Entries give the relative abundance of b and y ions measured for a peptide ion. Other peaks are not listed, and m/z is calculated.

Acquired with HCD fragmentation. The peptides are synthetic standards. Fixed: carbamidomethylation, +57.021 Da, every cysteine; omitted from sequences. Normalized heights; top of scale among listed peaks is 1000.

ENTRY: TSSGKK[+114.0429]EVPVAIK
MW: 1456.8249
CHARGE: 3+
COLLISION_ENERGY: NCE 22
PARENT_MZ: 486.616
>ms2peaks
* 147.113 30 = y1
* 189.087 320 = b2
* 260.197 10 = y2
* 264.181 80 = y5 2+
* 331.234 20 = y3
* 352.190 20 = b6 2+
* 416.712 30 = b7 2+
* 461.235 10 = b5
* 466.246 200 = b8 2+
* 499.306 10 = y8 2+
* 527.355 290 = y5
* 563.353 10 = y9 2+
* 591.864 120 = y10 2+
* 599.825 20 = b11 2+
* 626.424 30 = y6
* 635.380 1000 = y11 2+
* 656.367 20 = b12 2+
* 678.896 290 = y12 2+
* 755.466 10 = y7
* 931.484 20 = b8
//

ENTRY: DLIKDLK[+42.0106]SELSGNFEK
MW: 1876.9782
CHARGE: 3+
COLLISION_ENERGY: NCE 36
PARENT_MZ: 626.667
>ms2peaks
* 147.113 110 = y1
* 229.118 380 = b2
* 276.155 130 = y2
* 341.164 10 = y6 2+
* 342.202 110 = b3
* 423.224 220 = y3
* 434.761 20 = b7 2+
* 470.297 80 = b4
* 478.277 10 = b8 2+
* 537.267 80 = y4
* 585.324 320 = b5
* 594.288 410 = y5
* 681.320 1000 = y6
* 698.408 330 = b6
* 768.899 20 = y13 2+
* 794.404 540 = y7
* 825.441 60 = y14 2+
* 868.514 140 = b7
* 923.447 120 = y8
* 955.546 40 = b8
* 1010.479 320 = y9
* 1084.589 80 = b9
* 1408.695 10 = y12
//

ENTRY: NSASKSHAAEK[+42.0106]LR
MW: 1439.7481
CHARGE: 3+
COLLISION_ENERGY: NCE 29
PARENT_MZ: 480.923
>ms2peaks
* 175.119 80 = y1
* 202.082 300 = b2
* 273.119 90 = b3
* 288.203 20 = y2
* 356.672 160 = b7 2+
* 365.216 20 = y6 2+
* 392.191 60 = b8 2+
* 427.709 20 = b9 2+
* 433.746 160 = y7 2+
* 458.309 140 = y3
* 477.262 290 = y8 2+
* 541.309 220 = y9 2+
* 575.278 20 = b6
* 584.825 710 = y10 2+
* 587.351 390 = y4
* 620.344 1000 = y11 2+
* 658.388 700 = y5
* 663.860 700 = y12 2+
* 712.337 30 = b7
* 729.425 570 = y6
* 866.484 210 = y7
* 953.516 200 = y8
//

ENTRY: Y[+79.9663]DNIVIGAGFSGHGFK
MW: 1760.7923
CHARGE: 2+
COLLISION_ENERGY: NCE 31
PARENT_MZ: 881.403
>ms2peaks
* 147.113 80 = y1
* 351.203 50 = y3
* 359.064 220 = b2
* 473.107 280 = b3
* 488.262 80 = y4
* 545.283 80 = y5
* 586.191 550 = b4
* 632.315 100 = y6
* 685.259 150 = b5
* 779.383 30 = y7
* 836.405 310 = y8
* 907.442 120 = y9
* 964.464 1000 = y10
* 1077.548 690 = y11
* 1176.616 570 = y12
* 1289.700 30 = y13
//

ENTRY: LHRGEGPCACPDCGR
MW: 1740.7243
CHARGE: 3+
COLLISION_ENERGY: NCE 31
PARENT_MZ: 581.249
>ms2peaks
* 175.119 20 = y1
* 204.129 10 = b3 2+
* 232.140 20 = y2
* 251.150 140 = b2
* 302.629 180 = y5 2+
* 325.672 40 = b6 2+
* 374.198 100 = b7 2+
* 382.644 100 = y6 2+
* 392.171 230 = y3
* 407.251 30 = b3
* 454.214 280 = b8 2+
* 489.732 330 = b9 2+
* 507.198 70 = y4
* 546.705 40 = y9 2+
* 569.748 170 = b10 2+
* 593.315 70 = b5
* 604.251 1000 = y5
* 650.337 130 = b6
* 675.788 10 = b12 2+
* 746.298 170 = y13 2+
* 764.281 270 = y6
* 814.827 60 = y14 2+
* 835.319 190 = y7
* 907.420 30 = b8
* 978.457 120 = b9
* 995.349 50 = y8
* 1138.488 30 = b10
//

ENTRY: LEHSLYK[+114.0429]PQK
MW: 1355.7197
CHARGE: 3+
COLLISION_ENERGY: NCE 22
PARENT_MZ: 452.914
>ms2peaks
* 147.113 90 = y1
* 186.616 50 = y3 2+
* 243.134 50 = b2
* 307.685 100 = y4 2+
* 372.224 1000 = y3
* 380.193 50 = b3
* 389.216 60 = y5 2+
* 467.225 60 = b4
* 493.259 560 = b7 2+
* 541.785 40 = b8 2+
* 557.804 150 = y8 2+
* 580.309 130 = b5
* 605.814 110 = b9 2+
* 614.362 190 = y4
* 622.325 340 = y9 2+
* 743.372 190 = b6
* 777.425 80 = y5
* 985.510 60 = b7
//

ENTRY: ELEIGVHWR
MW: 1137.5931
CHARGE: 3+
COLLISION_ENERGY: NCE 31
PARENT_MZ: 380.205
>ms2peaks
* 175.119 270 = y1
* 243.134 100 = b2
* 249.632 1000 = y3 2+
* 299.166 80 = y4 2+
* 327.677 530 = y5 2+
* 361.198 610 = y2
* 384.219 130 = y6 2+
* 448.741 20 = y7 2+
* 498.257 870 = y3
* 597.326 120 = y4
* 654.347 830 = y5
* 767.431 70 = y6
* 896.474 20 = y7
//

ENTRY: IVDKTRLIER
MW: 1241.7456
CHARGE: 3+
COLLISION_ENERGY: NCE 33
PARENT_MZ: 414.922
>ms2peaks
* 175.119 290 = y1
* 213.160 30 = b2
* 304.162 20 = y2
* 343.719 20 = y5 2+
* 394.243 60 = y6 2+
* 417.246 30 = y3
* 458.290 610 = y7 2+
* 515.804 930 = y8 2+
* 530.330 70 = y4
* 557.329 70 = b5
* 565.338 1000 = y9 2+
//

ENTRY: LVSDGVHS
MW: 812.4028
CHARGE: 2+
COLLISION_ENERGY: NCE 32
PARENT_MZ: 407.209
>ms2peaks
* 213.160 170 = b2
* 243.109 1000 = y2
* 342.177 60 = y3
* 399.199 200 = y4
* 514.226 110 = y5
* 601.258 650 = y6
* 700.326 160 = y7
//

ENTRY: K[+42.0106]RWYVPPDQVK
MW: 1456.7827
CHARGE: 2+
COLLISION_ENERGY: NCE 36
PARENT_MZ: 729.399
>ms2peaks
* 147.113 210 = y1
* 246.181 130 = y2
* 327.214 90 = b2
* 388.216 50 = b5 2+
* 436.742 40 = b6 2+
* 489.267 20 = y4
* 586.320 110 = y5
* 676.357 260 = b4
* 683.372 400 = y6
* 775.425 1000 = b5
* 872.478 50 = b6
* 1084.557 750 = b8
* 1212.616 270 = b9
* 1311.684 40 = b10
//